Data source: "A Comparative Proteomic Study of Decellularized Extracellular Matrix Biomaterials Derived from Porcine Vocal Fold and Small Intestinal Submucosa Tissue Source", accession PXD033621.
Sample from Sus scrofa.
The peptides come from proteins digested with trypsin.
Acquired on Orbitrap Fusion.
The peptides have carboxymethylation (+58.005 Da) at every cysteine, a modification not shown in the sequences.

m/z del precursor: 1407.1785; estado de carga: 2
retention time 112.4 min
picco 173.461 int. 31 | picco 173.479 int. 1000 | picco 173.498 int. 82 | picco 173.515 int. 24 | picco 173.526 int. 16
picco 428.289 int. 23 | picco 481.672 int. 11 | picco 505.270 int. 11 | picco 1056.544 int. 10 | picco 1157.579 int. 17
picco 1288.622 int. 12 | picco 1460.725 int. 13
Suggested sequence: IVEYLQSYDEITAMTGDGVNDAPALK 0.60 or another sequence or form 0.40
Observed mass: 2812.342 Da
Peak labels:
ion	m/z
y4	428.29
y12	1157.58
y15	1460.73
y13	1288.62
b4	505.27
y11	1056.54